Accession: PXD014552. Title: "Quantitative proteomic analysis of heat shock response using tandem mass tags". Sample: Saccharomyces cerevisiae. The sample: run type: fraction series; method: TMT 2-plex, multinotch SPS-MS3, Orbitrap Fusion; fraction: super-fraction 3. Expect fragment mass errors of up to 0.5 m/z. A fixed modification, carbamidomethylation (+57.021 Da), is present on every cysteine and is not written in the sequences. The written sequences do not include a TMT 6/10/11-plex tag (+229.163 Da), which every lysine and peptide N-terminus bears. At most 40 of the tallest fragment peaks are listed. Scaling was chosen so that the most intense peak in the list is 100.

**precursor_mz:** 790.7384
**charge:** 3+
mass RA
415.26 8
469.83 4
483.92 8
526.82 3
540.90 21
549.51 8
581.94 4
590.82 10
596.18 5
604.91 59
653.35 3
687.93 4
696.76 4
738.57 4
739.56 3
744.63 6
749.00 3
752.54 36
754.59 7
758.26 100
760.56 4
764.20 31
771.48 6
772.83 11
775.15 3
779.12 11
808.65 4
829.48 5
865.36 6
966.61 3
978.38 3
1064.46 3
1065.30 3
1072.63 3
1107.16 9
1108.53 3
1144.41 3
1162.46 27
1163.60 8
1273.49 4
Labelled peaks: 865.36 y6+; 978.38 y7+; 1065.30 y8+; 1162.46 y9+; 581.94 y9++; 771.48 y12++; 829.48 b3+; 415.26 b3++; 966.61 b4+; 483.92 b4++; 540.90 b5++; 604.91 b6++; 653.35 b7++; 1064.46 y9-H3PO4+; 1144.41 y9-H2O+; 1273.49 y10-NH3+; 687.93 b8-H2O++; 758.26 parent-H3PO4+++; 1163.60 y9+ 13C
ID: KLEHNQPSISYICS[+79.9663]R
Match probability: 55%
Competing matches: KLEHNQPSIS[+79.9663]YICSR, 25%; KLEHNQPSISY[+79.9663]ICSR, 15%
The doubt is over which residue is modified.
From protein: Protein kinase MCK1 (MCK1, P21965)
Location: 189-203
Measured neutral mass: 2369.193 Da